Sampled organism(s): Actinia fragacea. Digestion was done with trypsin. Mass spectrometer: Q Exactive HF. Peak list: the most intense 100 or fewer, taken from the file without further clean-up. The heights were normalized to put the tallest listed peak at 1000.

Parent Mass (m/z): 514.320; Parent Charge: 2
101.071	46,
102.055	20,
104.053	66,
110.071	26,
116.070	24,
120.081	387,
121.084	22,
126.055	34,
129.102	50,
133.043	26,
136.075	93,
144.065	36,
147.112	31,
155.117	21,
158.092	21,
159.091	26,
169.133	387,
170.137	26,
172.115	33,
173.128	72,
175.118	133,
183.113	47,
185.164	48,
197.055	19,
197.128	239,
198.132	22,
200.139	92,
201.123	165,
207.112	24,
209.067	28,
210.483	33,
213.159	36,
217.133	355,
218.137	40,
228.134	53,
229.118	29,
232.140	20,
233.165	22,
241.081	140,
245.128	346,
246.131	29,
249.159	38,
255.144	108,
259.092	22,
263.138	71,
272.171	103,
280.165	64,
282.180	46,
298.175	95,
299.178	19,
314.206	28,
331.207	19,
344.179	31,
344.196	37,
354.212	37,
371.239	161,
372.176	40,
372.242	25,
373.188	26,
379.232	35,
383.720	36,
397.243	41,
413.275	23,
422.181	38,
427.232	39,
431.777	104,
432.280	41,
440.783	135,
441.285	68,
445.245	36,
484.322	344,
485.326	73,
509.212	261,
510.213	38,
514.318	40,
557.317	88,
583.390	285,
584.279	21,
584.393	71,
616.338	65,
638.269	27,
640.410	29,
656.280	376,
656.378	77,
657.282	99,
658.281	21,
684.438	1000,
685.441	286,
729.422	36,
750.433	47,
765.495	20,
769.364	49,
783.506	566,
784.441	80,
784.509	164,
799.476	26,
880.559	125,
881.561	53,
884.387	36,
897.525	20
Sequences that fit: {"FPVTVIVPR": 0.99}
Monoisotopic mass: 1026.6226 Da
Matched intensity: 70%
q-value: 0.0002
Source protein: Tripeptidyl-peptidase 2 (LOC116291795, A0A6P8HGB2)
Protein positions: 630-638
Order not shown by the fragments: none
Assigned peaks: y1 (175.118) | y2 (272.171) | y3 (371.239) | y4 (484.322) | y5 (583.390) | y6 (684.438) | y7 (783.506) | y8 (880.559) | y8(2+) (440.783) | b2 (245.128) | b3 (344.196) | b4 (445.245) | y1-NH3 (158.092) | y2-NH3 (255.144) | y3-NH3 (354.212) | y7-H2O (765.495) | y8-H2O(2+) (431.777) | b4-H2O (427.232) | a2 (217.133) | parent(2+) (514.318) | internal PV-CO (169.133) | internal VT-CO (173.128) | internal VT-H2O (183.113) | internal VI-CO (185.164) | internal PV (197.128) | internal VT (201.123) | internal VI (213.159) | internal PVT-H2O (280.165) | internal PVT (298.175) | internal TVI (314.206) | internal PVTV (397.243) | internal VTVI (413.275) | F immonium (120.081) | F immonium M+1 (121.084) | internal PV-CO M+1 (170.137) | internal PV M+1 (198.132) | a2 M+1 (218.137) | b2 M+1 (246.131) | internal PVT M+1 (299.178) | y3 M+1 (372.242) | y8-H2O(2+) M+1 (432.280) | y8(2+) M+1 (441.285) | y4 M+1 (485.326) | y5 M+1 (584.393) | y6 M+1 (685.441) | y7 M+1 (784.509) | y8 M+1 (881.561)
Another precursor seems to contribute: MLQVWPVR, charge 2, m/z 514.79; its peaks: b3 (373.188) | y4 (557.317) | y6 (784.441) | y7 (897.525)